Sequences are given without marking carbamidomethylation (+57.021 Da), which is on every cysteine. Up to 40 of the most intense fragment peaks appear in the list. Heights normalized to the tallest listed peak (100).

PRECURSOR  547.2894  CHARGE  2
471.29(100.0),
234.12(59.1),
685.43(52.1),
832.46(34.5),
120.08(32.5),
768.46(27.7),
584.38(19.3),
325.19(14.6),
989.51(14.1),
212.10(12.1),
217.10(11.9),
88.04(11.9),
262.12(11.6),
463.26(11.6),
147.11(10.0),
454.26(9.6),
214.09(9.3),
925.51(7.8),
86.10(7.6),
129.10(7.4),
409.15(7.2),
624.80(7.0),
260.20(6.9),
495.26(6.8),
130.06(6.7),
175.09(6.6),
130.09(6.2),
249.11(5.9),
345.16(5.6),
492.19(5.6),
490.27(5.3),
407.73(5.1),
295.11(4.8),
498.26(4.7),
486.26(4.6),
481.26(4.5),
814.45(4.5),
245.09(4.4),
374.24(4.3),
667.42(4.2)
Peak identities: 471.29 y4 | 234.12 a2 | 685.43 y6 | 832.46 y7 | 120.08 Imm-F | 768.46 y7-CH4SO | 584.38 y5 | 325.19 int LPN | 212.10 int PN | 262.12 b2 | 147.11 y1 | 454.26 y4-NH3 | 86.10 Imm-L/I | 129.10 y1-H2O | 409.15 b3 | 260.20 y2 | 130.09 y1-NH3 | 345.16 b3-CH4SO | 492.19 b4-H2O | 490.27 y8(2+) | 407.73 y7-H2O(2+) | 295.11 int FM[+15.9949] | 481.26 y8-H2O(2+) | 814.45 y7-H2O | 245.09 b2-NH3 | 374.24 y3 | 667.42 y6-H2O
Best hit: NFM[+15.9949]TLPNIK - 0.99
Modified residues: oxidation on M3; Formula: C49H80N12O14S; Mass error: +0.4 ppm; Precursor neutral mass: 1092.564 Da; Residues whose order the peaks leave open: none

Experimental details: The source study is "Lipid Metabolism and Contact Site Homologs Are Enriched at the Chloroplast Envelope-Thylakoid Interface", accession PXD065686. The sample comes from Lathyrus oleraceus. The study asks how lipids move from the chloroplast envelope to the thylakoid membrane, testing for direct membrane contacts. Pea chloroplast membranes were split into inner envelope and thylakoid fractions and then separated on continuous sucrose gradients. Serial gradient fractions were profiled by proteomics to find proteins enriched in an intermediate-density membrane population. Conditions of this sample: material: chloroplast membrane fraction; extract: sucrose gradient membrane fraction, in-gel tryptic digest. The peptides result from digestion with trypsin. The spectra were recorded on Orbitrap Eclipse.